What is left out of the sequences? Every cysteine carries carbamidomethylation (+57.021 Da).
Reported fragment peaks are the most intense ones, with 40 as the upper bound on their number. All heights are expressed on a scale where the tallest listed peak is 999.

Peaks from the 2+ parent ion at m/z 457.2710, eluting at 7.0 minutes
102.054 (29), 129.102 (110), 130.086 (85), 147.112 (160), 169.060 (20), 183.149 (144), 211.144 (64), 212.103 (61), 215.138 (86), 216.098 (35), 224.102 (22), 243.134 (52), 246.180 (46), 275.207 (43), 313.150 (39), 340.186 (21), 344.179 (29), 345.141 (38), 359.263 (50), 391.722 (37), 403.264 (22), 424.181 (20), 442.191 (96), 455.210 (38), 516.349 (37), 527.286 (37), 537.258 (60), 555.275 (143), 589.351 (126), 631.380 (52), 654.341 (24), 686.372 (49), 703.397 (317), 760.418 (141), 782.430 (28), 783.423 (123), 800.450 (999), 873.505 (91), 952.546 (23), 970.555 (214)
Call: LPNTELVK
Confidence: 0.99
Elemental formula: C41H72N10O13; Calculated mass: 912.5280 Da; Mass error: -0.6 ppm; Explained intensity: 77%; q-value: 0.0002; Observed mass: 912.527 Da
Interpreted peaks:
y1: 147.112
y2: 246.180
y3: 359.263
y5: 589.351
y6: 703.397
y7: 800.450
b2: 211.144
b5: 555.275
y1-H2O: 129.102
y1-NH3: 130.086
y6-NH3: 686.372
y7-NH3: 783.423
y7-H2O²⁺: 391.722
a2: 183.149
int(PN): 212.103
int(EL-CO): 215.138
int(NT): 216.098
int(EL): 243.134
int(PNT): 313.150
int(TEL): 344.179
int(NTE): 345.141
int(PNTE): 442.191
int(PNTELV): 654.341
E immonium: 102.054

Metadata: Deep-scale proteomes of cell line models used in SARS-CoV-2 research (Calu-3, Caco-2, ACE2-transfected A549, Vero E6) and proteome changes upon viral infection of Vero E6 cells, reanalysed here. The digest was prepared with trypsin. Mass spectrometer: Orbitrap Fusion Lumos.